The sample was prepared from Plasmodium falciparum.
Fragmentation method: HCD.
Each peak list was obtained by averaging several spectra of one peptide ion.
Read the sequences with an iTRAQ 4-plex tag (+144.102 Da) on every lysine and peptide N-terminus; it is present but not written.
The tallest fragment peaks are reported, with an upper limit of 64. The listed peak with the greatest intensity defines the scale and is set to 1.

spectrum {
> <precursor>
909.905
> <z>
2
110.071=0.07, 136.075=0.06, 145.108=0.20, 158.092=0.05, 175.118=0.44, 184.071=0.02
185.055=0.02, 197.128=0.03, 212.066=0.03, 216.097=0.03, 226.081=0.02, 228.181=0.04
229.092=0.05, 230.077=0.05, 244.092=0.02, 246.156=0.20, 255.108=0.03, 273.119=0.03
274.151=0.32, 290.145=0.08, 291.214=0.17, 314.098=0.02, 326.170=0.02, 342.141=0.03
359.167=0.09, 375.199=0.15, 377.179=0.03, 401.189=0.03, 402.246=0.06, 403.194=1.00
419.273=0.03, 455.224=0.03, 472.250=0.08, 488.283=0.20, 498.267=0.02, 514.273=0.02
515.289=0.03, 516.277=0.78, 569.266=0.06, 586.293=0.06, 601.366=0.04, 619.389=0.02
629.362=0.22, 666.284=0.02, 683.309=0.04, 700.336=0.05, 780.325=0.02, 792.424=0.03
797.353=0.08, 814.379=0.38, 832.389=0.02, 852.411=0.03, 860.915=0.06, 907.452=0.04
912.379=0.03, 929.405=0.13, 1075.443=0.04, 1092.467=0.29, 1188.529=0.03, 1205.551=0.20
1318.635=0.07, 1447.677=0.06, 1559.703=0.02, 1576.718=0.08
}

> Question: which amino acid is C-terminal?
Arginine [R].

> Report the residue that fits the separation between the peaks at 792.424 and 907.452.
The gap equals 115.028 and corresponds to aspartate (D), which has a residue mass of 115.027.

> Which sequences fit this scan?
EEIIYDNNNIS(ph)DR
Probability: 0.99

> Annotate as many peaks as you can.
imm. Y (136.075), intact tag (145.108), y1-NH3 (158.092), y1 (175.118), int(NN) (229.092), int(DN) (230.077), a1 (246.156), y2-NH3 (273.119), b1 (274.151), y2 (290.145), y3-H3PO4 (359.167), a2 (375.199), b2 (403.194), y4-H3PO4 (472.250), a3 (488.283), b3-H2O (498.267), b3 (516.277), y5-H3PO4 (586.293), a4 (601.366), b4 (629.362), y6-H3PO4 (700.336), b5 (792.424), y7-H3PO4 (814.379), p-H3PO4 2+ (860.915), b6 (907.452), y8-H3PO4 (929.405), y9-H3PO4 (1092.467), y10-H3PO4 (1205.551), y11-H3PO4 (1318.635), y12-H3PO4 (1447.677)

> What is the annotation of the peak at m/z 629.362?
The signal at m/z 629.362 is annotated b4: the first 4 residues (EEII), charge 1+.

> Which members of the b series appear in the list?
b1, b2, b3, b4, b5 and b6.

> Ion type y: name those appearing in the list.
y1 and y2.